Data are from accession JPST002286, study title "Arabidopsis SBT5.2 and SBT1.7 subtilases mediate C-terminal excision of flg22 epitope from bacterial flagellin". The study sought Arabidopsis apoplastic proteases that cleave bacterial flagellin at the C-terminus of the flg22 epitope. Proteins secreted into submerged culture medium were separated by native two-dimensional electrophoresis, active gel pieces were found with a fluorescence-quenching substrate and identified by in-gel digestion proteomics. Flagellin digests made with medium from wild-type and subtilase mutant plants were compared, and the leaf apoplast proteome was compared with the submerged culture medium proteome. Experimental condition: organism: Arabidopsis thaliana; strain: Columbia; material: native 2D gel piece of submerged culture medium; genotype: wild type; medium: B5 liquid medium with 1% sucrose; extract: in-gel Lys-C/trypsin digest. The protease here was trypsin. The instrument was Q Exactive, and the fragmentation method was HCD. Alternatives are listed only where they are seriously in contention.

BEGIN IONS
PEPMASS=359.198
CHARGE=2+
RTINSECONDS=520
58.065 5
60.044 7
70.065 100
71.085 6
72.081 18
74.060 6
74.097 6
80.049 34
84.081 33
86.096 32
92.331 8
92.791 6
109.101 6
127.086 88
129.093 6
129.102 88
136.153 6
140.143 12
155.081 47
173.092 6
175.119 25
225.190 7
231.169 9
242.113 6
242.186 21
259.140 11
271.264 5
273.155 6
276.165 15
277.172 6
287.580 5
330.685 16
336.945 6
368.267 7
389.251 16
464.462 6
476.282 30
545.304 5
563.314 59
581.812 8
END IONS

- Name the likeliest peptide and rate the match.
  GPSSLTR - confident

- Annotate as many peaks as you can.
  70.065: imm P
127.086: a2
563.314: y5
155.081: b2
86.096: imm L/I
476.282: y4
175.119: y1
389.251: y3
330.685: y6++
276.165: y2
259.140: y2-NH3
60.044: imm S
74.060: imm T
242.113: b3
273.155: y5-H2O++
545.304: y5-H2O

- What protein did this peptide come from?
  CO(2)-response secreted protease (CRSP, Q9LNU1, Arabidopsis thaliana), residues 498 to 504 (not unique: other genes encoding it, 8).

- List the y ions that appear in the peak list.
  y1, y2, y3, y4, y5 and y6.

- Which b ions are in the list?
  b2 and b3.